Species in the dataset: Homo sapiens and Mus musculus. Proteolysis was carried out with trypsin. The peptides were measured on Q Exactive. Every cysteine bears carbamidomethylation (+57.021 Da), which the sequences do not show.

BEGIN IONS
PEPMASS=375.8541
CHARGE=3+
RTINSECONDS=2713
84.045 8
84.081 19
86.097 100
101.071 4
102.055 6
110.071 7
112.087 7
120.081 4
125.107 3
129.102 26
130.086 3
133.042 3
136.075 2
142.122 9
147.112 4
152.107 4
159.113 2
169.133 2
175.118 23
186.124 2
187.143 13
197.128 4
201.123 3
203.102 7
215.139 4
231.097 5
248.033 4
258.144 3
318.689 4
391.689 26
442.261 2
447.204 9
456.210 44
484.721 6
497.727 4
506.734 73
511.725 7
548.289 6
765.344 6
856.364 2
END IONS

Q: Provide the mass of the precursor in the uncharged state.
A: Taking the proton mass 1.00728 off the m/z and then multiplying by 3 gives 1124.540 Da.

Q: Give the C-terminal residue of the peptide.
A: That is arginine (R).

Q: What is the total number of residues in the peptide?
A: The peptide is 9 residues long.

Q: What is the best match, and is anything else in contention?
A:
1. LTEGCSFRR (prob. 0.99)

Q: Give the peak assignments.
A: 84.045 -> immonium E-H2O | 86.097 -> immonium L/I | 102.055 -> immonium E | 112.087 -> immonium R-NH3 | 120.081 -> immonium F | 133.042 -> immonium C(cam) | 175.118 -> y1 | 187.143 -> a2 | 197.128 -> b2-H2O | 203.102 -> TE-CO internal | 215.139 -> b2 | 231.097 -> TE internal | 391.689 -> y6++ | 447.204 -> y7-H2O++ | 456.210 -> y7++ | 497.727 -> y8-H2O++ | 506.734 -> y8++ | 548.289 -> y4-NH3 | 765.344 -> y6-NH3

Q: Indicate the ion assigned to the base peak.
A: m/z 86.097: immonium L/I, the immonium ion of leucine or isoleucine.

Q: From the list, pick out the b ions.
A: b2.

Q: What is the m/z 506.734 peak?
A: For m/z 506.734, the assignment is y8++: the last 8 residues (TEGCSFRR), charge 2+.

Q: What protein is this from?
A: Small ribosomal subunit protein eS27 (RPS27, P42677, Homo sapiens), residues 73 to 81; it is shared, with other genes numbering 1.